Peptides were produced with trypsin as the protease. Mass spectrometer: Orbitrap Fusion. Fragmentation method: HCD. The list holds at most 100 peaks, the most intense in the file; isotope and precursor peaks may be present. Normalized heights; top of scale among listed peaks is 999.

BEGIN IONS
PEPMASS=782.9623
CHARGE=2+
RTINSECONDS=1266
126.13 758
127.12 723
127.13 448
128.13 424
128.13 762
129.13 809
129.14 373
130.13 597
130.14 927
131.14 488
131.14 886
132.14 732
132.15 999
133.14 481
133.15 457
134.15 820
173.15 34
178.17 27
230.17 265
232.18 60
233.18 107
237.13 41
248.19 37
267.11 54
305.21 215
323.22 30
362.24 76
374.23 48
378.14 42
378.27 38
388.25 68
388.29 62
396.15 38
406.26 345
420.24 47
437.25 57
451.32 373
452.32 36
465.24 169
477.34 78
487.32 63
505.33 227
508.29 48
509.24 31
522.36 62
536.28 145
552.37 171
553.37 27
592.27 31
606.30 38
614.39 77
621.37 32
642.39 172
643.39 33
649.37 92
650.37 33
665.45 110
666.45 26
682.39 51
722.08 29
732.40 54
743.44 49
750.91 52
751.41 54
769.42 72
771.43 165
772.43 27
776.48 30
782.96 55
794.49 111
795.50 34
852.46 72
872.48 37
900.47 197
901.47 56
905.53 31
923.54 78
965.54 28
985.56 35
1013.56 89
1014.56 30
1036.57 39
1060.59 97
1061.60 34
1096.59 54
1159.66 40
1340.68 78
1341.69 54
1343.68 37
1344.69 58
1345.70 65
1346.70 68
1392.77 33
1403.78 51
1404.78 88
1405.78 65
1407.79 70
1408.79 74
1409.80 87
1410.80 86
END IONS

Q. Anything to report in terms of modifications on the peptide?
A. Yes. Mods: a TMTpro tag on the N-terminus and a TMTpro tag on K8.

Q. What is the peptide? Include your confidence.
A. (+304.21)-TVHEELTK(+304.21) (99%)

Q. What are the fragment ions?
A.
m/z 132.15: tag reporter
m/z 130.14: tag reporter
m/z 131.14: tag reporter
m/z 134.15: tag reporter
m/z 129.13: tag reporter
m/z 128.13: tag reporter
m/z 126.13: tag reporter
m/z 132.14: tag reporter
m/z 127.12: tag reporter
m/z 130.13: tag reporter
m/z 131.14: tag reporter
m/z 133.14: tag reporter
m/z 133.15: tag reporter
m/z 127.13: tag reporter
m/z 128.13: tag reporter
m/z 129.14: tag reporter
m/z 451.32: y1
m/z 406.26: b1
m/z 505.33: b2
m/z 305.21: intact tag
m/z 900.47: b5
m/z 642.39: b3
m/z 552.37: y2
m/z 771.43: b4
m/z 794.49: y4
m/z 665.45: y3
m/z 1060.59: y6
m/z 1013.56: b6
m/z 923.54: y5
m/z 477.34: a2
m/z 614.39: a3
m/z 487.32: b2-H2O
m/z 901.47: b5 M+1
m/z 782.96: precursor 2+
m/z 267.11: HE internal
m/z 1096.59: b7-H2O
m/z 743.44: a4
m/z 378.14: HEE-H2O internal
m/z 237.13: VH internal
m/z 1159.66: y7
m/z 396.15: HEE internal
m/z 378.27: a1
m/z 872.48: a5
m/z 452.32: y1 M+1
m/z 985.56: a6
m/z 795.50: y4 M+1
m/z 1061.60: y6 M+1
m/z 643.39: b3 M+1
m/z 905.53: y5-H2O
m/z 509.24: HEEL internal
m/z 776.48: y4-H2O
m/z 1014.56: b6 M+1
m/z 772.43: b4 M+1
m/z 553.37: y2 M+1
m/z 666.45: y3 M+1

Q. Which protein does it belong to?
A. Dedicator of cytokinesis 9 (Dock9, F1LSM8), residues 928 to 935.